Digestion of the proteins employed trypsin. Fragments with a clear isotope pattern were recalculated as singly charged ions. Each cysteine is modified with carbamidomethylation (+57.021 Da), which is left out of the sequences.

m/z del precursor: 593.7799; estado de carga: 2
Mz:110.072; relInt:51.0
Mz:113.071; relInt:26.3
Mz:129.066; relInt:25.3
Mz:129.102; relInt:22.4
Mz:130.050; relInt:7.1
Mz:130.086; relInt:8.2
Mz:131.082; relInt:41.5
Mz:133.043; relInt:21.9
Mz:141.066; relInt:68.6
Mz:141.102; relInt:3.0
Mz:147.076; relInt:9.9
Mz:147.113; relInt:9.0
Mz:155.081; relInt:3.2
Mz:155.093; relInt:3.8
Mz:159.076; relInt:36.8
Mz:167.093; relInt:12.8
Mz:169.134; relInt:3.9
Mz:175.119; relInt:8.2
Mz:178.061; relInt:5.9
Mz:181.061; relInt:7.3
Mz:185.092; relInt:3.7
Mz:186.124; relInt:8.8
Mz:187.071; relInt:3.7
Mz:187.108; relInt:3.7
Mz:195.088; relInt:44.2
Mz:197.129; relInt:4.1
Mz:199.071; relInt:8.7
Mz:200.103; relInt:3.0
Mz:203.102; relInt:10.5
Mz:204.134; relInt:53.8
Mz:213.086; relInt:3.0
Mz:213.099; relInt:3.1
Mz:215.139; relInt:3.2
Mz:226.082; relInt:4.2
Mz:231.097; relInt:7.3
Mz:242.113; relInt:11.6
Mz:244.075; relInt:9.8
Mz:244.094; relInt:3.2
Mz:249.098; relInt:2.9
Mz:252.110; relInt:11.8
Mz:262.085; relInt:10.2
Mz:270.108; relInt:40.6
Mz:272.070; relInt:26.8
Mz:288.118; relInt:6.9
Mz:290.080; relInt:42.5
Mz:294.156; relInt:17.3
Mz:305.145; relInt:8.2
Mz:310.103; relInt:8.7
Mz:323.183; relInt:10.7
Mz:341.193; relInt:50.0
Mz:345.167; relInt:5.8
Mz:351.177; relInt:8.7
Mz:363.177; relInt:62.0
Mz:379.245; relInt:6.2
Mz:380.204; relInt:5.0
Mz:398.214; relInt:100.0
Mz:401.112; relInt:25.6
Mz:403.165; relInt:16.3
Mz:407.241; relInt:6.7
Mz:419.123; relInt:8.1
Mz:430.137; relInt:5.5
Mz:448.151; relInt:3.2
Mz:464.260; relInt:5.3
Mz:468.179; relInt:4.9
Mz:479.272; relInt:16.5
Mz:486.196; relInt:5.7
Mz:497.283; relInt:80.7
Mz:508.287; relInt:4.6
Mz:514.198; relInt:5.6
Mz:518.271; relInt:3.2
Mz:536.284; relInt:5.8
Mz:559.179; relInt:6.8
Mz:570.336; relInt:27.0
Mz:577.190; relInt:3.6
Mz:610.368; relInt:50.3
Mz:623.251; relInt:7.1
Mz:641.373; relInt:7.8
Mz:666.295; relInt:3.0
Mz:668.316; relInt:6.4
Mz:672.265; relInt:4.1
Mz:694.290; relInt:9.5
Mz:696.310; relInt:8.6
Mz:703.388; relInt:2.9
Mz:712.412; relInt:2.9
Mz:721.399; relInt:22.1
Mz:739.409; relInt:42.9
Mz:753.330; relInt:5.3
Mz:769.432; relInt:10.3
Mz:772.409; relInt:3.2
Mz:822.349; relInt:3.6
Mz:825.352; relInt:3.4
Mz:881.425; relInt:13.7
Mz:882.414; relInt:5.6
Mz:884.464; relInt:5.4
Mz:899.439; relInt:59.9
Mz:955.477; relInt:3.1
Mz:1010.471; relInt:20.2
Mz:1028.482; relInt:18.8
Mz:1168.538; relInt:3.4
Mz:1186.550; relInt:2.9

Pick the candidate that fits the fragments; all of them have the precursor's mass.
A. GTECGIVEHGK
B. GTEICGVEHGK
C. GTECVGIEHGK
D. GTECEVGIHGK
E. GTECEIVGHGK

GTECEIVGHGK, option E. Matching the b and y ions to the spectrum gives 9 for A, 7 for B, 9 for C, 11 for D and 13 for E.

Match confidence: 99%
Peak identities:
- 147.113: y1
- 204.134: y2
- 341.193: y3
- 398.214: y4
- 497.283: y5
- 610.368: y6
- 739.409: y7
- 899.439: y8
- 1028.482: y9
- 159.076: b2
- 288.118: b3
- 448.151: b4
- 577.190: b5
- 129.102: y1-18
- 130.086: y1-17
- 186.124: y2-18
- 187.108: y2-17
- 323.183: y3-18
- 380.204: y4-18
- 721.399: y7-18
- 881.425: y8-18
- 882.414: y8-17
- 1010.471: y9-18
- 141.066: b2-18
- 270.108: b3-18
- 430.137: b4-18
- 559.179: b5-18
- 672.265: b6-18
- 131.082: a2
- 1186.550: p
- 167.093: int(GH-28)
- 195.088: int(GH)
- 203.102: int(TE-28)
- 213.086: int(TE-18)
- 231.097: int(TE)
- 252.110: int(GHG)
- 262.085: int(EC-28)
- 272.070: int(EC-18)
- 290.080: int(EC)
- 294.156: int(VGH)
- 351.177: int(VGHG)
- 401.112: int(ECE-18)
- 403.165: int(CEI)
- 407.241: int(IVGH)
- 419.123: int(ECE)
- 110.072: immonium H
- 133.043: immonium C(cam)